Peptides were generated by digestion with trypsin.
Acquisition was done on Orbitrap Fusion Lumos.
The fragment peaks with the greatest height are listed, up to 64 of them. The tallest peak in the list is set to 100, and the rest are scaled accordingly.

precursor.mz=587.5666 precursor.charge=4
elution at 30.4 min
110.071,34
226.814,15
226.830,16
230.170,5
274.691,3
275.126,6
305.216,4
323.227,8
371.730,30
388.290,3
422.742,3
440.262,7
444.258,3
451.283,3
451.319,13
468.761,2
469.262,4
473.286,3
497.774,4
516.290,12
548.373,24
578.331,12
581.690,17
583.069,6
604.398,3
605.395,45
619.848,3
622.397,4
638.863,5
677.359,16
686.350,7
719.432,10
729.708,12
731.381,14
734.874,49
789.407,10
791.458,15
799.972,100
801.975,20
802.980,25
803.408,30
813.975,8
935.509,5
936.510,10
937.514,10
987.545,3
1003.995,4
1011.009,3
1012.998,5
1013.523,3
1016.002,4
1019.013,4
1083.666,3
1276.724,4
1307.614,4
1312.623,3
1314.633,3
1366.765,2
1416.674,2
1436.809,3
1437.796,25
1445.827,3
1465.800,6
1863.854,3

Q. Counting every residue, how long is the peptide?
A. The peptide is 13 residues long.

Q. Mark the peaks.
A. [(110.071, "immonium H"), (274.691, "y2 2+"), (305.216, "intact tag"), (371.730, "y4 2+"), (440.262, "y5 2+"), (451.319, "y1"), (497.774, "y6 2+"), (548.373, "y2"), (583.069, "precursor-H2O 4+"), (605.395, "y3"), (619.848, "b6 2+"), (677.359, "b7 2+"), (734.874, "b8 2+"), (803.408, "b9 2+")]

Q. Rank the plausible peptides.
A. (+304.21)-GGEEEK(+304.21)DDHHGPK(+304.21)
Estimated confidence: 0.99
Other candidates: none close

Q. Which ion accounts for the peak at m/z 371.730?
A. m/z 371.730 is assigned as y4 2+, that is, the last 4 residues (HGPK), charge 2+.